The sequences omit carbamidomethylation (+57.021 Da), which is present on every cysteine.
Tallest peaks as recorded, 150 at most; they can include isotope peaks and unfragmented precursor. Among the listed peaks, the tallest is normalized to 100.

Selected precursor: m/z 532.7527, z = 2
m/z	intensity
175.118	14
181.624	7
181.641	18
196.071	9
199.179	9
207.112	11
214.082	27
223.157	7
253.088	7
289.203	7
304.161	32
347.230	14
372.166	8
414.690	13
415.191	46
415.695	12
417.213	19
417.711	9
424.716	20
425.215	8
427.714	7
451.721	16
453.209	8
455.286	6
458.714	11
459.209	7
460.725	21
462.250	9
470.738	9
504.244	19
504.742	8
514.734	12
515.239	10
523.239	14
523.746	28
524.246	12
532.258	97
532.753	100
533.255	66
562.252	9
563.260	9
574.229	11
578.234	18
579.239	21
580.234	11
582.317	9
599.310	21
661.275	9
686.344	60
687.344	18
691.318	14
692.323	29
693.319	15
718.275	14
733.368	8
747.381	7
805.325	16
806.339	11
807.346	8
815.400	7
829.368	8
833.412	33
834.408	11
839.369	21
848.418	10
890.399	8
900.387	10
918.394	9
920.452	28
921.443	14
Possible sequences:
1. GSSFSHDSIK [near certain, 99%]
Elemental formula: C45H69N13O17 | Mass error: -2.4 ppm | Bond coverage: 9 of 9 | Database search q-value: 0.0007 | Protein: Partitioning protein REP1 (REP1, P03871) | Protein's organism: Saccharomyces cerevisiae | Precursor neutral mass: 1063.491 Da
Marked peaks:
b3-H2O: 214.08
y3: 347.23
internal FSH: 372.17
y7^2+: 417.21
y7^2+ isotope: 417.71
y8-H2O^2+: 451.72
internal HDSI: 453.21
y8^2+: 460.73
y4: 462.25
y9^2+: 504.24
y9^2+ isotope: 504.74
p-H2O^2+: 523.75
p-H2O^2+ isotope: 524.25
p^2+: 532.75
p^2+ isotope: 533.26
y5: 599.31
y6: 686.34
y6 isotope: 687.34
b7: 718.28
b8: 805.33
y7-H2O: 815.40
y7: 833.41
a9: 890.40
b9-H2O: 900.39
b9: 918.39
y8: 920.45

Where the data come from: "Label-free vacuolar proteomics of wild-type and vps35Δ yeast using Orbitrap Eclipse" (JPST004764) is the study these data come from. Sample source (organism): Saccharomyces cerevisiae. Sample conditions: strain: BY4741; material: isolated vacuoles; genotype: vps35 deletion; time: stationary phase. The proteins underwent trypsin digestion. Measured on Orbitrap Eclipse (HCD).